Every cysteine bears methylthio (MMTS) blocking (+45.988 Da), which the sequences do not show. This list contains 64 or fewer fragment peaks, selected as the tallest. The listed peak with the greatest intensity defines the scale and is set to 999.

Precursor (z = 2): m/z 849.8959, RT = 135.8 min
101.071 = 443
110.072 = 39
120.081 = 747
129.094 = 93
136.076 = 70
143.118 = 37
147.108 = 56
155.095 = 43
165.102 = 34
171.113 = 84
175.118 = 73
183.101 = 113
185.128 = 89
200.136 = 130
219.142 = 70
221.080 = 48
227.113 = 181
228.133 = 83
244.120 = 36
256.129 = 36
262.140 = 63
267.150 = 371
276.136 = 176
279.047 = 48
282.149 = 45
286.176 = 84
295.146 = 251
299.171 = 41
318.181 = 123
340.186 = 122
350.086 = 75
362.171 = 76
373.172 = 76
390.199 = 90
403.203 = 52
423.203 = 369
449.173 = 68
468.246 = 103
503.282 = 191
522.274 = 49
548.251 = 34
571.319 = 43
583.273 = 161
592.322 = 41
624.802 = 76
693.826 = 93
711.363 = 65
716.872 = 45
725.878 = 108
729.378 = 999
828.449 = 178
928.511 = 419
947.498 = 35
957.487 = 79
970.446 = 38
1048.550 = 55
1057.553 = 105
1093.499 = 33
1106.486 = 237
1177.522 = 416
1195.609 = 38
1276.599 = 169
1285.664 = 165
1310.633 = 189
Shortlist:
1. FFQVACEVPELQDK	almost certain, 99%
Elemental formula: C76H115N17O23S2 | Precursor mass error: -1.2 ppm | Cleavages seen: 10 of 13 | Protein: IQ motif containing GTPase activating protein 3 (IQGAP1, A0A8V0WZC4) | Protein's organism: Gallus gallus
Fragment annotation:
101.071 = 443 [imm Q]
110.072 = 39 [n/a]
120.081 = 747 [imm F]
129.094 = 93 [n/a]
136.076 = 70 [n/a]
143.118 = 37 [internal VA-CO]
147.108 = 56 [n/a]
155.095 = 43 [n/a]
165.102 = 34 [n/a]
171.113 = 84 [internal VA]
175.118 = 73 [n/a]
183.101 = 113 [n/a]
185.128 = 89 [n/a]
200.136 = 130 [n/a]
219.142 = 70 [n/a]
221.080 = 48 [n/a]
227.113 = 181 [n/a]
228.133 = 83 [internal QV]
244.120 = 36 [n/a]
256.129 = 36 [n/a]
262.140 = 63 [y2]
267.150 = 371 [a2]
276.136 = 176 [internal FQ]
279.047 = 48 [internal CE]
282.149 = 45 [n/a]
286.176 = 84 [n/a]
295.146 = 251 [b2]
299.171 = 41 [internal QVA]
318.181 = 123 [n/a]
340.186 = 122 [internal PEL]
350.086 = 75 [internal ACE]
362.171 = 76 [n/a]
373.172 = 76 [y3-NH3]
390.199 = 90 [y3]
403.203 = 52 [n/a]
423.203 = 369 [b3]
449.173 = 68 [n/a]
468.246 = 103 [internal PELQ]
503.282 = 191 [y4]
522.274 = 49 [b4]
548.251 = 34 [n/a]
571.319 = 43 [n/a]
583.273 = 161 [internal PELQD]
592.322 = 41 [n/a]
624.802 = 76 [n/a]
693.826 = 93 [y12-H2O^2]
711.363 = 65 [y6-H2O]
716.872 = 45 [n/a]
725.878 = 108 [n/a]
729.378 = 999 [y6]
828.449 = 178 [y7]
928.511 = 419 [n/a]
947.498 = 35 [n/a]
957.487 = 79 [y8]
970.446 = 38 [n/a]
1048.550 = 55 [n/a]
1057.553 = 105 [n/a]
1093.499 = 33 [n/a]
1106.486 = 237 [y9]
1177.522 = 416 [y10]
1195.609 = 38 [n/a]
1276.599 = 169 [y11]
1285.664 = 165 [n/a]
1310.633 = 189 [n/a]

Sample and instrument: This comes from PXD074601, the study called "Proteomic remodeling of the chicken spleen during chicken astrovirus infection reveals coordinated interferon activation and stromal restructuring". Source organism: Gallus gallus. Sample conditions: strain: specific-pathogen-free White Leghorn; material: spleen; time: 4 days post-infection. The protein sample was treated with trypsin for digestion. Which instrument? Q Exactive.